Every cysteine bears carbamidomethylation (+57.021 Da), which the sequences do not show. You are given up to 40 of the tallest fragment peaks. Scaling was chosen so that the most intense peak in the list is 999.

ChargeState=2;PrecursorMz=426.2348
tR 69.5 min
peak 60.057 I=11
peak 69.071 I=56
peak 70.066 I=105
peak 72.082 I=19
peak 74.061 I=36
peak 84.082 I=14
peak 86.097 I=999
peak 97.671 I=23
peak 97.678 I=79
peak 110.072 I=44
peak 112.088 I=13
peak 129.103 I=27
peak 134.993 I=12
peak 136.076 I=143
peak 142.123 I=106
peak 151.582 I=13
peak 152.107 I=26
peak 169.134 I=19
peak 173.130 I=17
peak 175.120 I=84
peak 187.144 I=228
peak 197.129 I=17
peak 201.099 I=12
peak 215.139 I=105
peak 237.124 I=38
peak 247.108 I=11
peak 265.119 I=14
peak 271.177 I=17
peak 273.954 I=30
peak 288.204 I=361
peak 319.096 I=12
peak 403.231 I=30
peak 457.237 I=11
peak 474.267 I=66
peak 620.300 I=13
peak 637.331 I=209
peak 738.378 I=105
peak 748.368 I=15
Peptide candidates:
1) ITYADLR	99%
Modified residues: none
Theoretical neutral mass: 850.4549 Da
Precursor error: +0.2 ppm
Share of listed intensity explained: 80%
Bond coverage: 6 of 6
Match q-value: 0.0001
Protein: Uncharacterized protein (LtaPh_3007200, A0A640KLP6)
Position in protein: 272-278
Annotation: 74.061 immonium T; 86.097 immonium L/I; 112.088 immonium R-NH3; 136.076 immonium Y; 175.120 y1; 187.144 a2; 197.129 b2-H2O; 215.139 b2; 237.124 int. TY-CO; 247.108 int. TY-H2O; 265.119 int. TY; 271.177 y2-NH3; 288.204 y2; 403.231 y3; 457.237 y4-NH3; 474.267 y4; 620.300 y5-NH3; 637.331 y5; 738.378 y6

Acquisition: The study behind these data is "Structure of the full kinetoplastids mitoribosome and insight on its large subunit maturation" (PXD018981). The study covers Leishmania tarentolae and Trypanosoma cruzi cruzi. The proteins underwent trypsin digestion. Spectra were acquired by HCD fragmentation; the instrument was Q Exactive.